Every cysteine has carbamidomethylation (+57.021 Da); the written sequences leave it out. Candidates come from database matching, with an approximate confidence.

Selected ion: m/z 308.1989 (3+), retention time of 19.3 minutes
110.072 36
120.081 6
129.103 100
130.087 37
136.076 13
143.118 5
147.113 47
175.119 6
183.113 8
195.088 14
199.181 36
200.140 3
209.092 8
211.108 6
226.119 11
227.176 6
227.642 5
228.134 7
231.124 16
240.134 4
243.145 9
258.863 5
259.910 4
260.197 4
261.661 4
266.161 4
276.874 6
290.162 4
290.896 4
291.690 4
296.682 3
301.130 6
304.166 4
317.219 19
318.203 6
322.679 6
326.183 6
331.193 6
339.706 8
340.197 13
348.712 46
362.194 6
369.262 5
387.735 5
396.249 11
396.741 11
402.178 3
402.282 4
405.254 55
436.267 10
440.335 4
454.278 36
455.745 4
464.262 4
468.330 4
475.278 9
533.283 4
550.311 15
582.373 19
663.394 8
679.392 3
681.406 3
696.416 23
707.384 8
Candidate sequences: {"LLNKHGIK": 0.99}
Modified residues: none | Chemical formula: C42H75N13O10 | Monoisotopic mass: 921.5760 Da | Share of listed intensity explained: 70% | Protein: Ribosomal L1 domain-containing protein 1 (RSL1D1, O76021) | Location: 117-124 | Precursor neutral mass: 921.575 Da
Interpreted peaks: 147.11 -> y1 | 260.20 -> y2 | 317.22 -> y3 | 454.28 -> y4 | 227.64 -> y4²⁺ | 582.37 -> y5 | 291.69 -> y5²⁺ | 696.42 -> y6 | 348.71 -> y6²⁺ | 405.25 -> y7²⁺ | 227.18 -> b2 | 663.39 -> b6 | 129.10 -> y1-H2O | 130.09 -> y1-NH3 | 436.27 -> y4-H2O | 679.39 -> y6-NH3 | 340.20 -> y6-NH3²⁺ | 396.74 -> y7-NH3²⁺ | 199.18 -> a2 | 195.09 -> HG internal | 200.14 -> LN-CO internal | 228.13 -> LN internal | 243.15 -> NK internal | 266.16 -> KH internal | 110.07 -> imm H

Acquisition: Biological source: Homo sapiens. Experimental condition: strain: K562; material: nuclear fraction; extract: total protein; method: nanoLC-MS/MS Q Exactive Plus, data-dependent. The protease here was trypsin. Peptides were fragmented with HCD.